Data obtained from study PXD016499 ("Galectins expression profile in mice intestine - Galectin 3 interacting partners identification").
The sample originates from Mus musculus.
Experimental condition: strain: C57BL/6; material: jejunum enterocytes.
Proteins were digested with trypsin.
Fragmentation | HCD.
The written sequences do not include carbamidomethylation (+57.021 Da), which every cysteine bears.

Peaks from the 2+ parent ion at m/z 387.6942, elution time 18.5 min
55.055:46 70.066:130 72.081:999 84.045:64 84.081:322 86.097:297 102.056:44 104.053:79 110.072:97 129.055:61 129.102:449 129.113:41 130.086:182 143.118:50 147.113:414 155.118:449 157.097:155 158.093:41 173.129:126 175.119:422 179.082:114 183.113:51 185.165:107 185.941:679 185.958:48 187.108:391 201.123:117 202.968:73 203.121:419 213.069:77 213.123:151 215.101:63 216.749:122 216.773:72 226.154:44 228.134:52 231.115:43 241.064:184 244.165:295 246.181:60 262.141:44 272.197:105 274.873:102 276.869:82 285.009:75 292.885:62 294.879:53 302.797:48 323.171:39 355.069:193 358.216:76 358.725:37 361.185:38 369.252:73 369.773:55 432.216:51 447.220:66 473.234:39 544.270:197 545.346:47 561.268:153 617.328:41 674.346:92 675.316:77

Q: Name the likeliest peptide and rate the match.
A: VMADNPK
Confidence: very strong

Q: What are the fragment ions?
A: [(147.11, "y1"), (244.17, "y2"), (473.23, "y4"), (544.27, "y5"), (675.32, "y6"), (231.12, "b2"), (129.10, "y1-18"), (130.09, "y1-17"), (226.15, "y2-18"), (203.12, "a2"), (70.07, "imm P"), (72.08, "imm V"), (84.08, "imm K-17"), (104.05, "imm M")]

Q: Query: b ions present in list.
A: b2.

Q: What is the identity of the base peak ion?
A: The signal at m/z 72.081 is annotated imm V: the immonium ion of valine.

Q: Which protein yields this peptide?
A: Enoyl-CoA delta isomerase 1, mitochondrial (Eci1, P42125), residues 152 to 158.

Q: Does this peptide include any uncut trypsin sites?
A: No, none.